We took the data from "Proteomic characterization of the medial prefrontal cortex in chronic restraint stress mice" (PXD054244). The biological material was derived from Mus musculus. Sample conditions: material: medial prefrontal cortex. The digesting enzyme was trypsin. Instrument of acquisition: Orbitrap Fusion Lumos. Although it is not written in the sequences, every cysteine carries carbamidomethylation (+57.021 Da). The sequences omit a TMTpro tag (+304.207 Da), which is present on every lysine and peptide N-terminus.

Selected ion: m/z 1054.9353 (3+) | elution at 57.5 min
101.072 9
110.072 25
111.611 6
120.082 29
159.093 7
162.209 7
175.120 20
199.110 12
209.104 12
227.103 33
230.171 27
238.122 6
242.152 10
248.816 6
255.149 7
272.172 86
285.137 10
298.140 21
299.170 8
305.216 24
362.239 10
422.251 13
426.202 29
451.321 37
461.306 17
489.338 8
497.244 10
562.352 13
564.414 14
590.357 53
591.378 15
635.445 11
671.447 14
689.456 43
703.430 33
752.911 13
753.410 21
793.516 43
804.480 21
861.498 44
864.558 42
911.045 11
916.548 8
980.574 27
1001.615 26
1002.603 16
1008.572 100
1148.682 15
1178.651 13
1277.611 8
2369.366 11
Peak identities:
| m/z | ion |
|---|---|
| 451.321 | y(1)+ +K |
| 564.414 | y(2)+ +L |
| 635.445 | y(3)+ +A |
| 793.516 | y(5)+ +GT |
| 864.558 | y(6)+ +A |
| 1001.615 | y(7)+ +H |
| 1148.682 | y(8)+ +F |
| 362.239 | b(1)+ +G |
| 461.306 | b(2)+ +V |
| 590.357 | b(3)+ +E |
| 703.430 | b(4)+ +I |
| 804.480 | b(5)+ +T |
| 861.498 | b(6)+ +G |
| 1008.572 | b(7)+ +F |
| 562.352 | a(3)+ |
| 980.574 | a(7)+ |
| 199.110 | internal-PE-CO |
| 209.104 | internal-HA |
| 227.103 | internal-PE |
| 242.152 | internal-LQ |
| 285.137 | internal-FH |
| 298.140 | internal-PEA |
| 426.202 | internal-PEAQ |
| 101.072 | immonium Q |
| 110.072 | immonium H |
| 120.082 | immonium F |
| 305.216 | tag ion |
Possible sequences:
- GVEITGFPEAQALGLQVFHAGTALK, probability 99%
PTMs: only the fixed ones
Chemical formula: C133[13C]14H234N32[15N]4O40
Share of listed intensity explained: 65%
Bonds covered: 14 of 24
Protein: Trifunctional purine biosynthetic protein adenosine-3 (Gart, Q64737)
Species: Mus musculus